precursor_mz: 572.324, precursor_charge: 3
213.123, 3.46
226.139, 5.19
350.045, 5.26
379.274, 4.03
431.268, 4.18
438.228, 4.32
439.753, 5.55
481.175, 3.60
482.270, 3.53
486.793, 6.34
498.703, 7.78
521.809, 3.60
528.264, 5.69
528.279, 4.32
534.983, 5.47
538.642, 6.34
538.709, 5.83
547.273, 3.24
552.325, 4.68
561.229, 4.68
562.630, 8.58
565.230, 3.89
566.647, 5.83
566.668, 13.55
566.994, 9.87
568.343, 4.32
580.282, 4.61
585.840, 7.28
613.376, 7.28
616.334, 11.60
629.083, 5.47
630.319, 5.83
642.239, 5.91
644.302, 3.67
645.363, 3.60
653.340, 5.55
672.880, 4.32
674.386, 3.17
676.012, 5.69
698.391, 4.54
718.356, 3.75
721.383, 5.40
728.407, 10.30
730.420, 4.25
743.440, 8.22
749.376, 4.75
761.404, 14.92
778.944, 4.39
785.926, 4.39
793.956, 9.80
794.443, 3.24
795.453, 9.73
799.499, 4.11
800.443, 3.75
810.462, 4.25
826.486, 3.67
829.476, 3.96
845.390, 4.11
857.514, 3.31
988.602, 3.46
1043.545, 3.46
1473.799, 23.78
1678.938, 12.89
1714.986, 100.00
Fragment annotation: 761.404 y7, 616.334 y11++, 672.880 y12++, 1473.799 y13, 566.647 precursor-NH3+++
Leading candidate: KLELENVKSEELGVK - 90%
Modifications: none
Elemental formula: C75H131N19O26
Calculated monoisotopic mass: 1713.9513 Da
Share of listed intensity explained: 13%
Bonds covered: 4 of 14
Neutral mass: 1713.950 Da

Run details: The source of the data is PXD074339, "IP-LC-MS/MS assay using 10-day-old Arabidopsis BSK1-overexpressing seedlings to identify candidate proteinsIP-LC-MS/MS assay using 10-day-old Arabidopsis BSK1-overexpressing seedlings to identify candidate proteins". Species of origin: Arabidopsis thaliana. Recorded for this sample: material: seedlings; time: 10 days; extract: anti-GFP immunoprecipitation. Proteolysis: trypsin. The measurements used timsTOF Pro as the mass spectrometer and CID for fragmentation.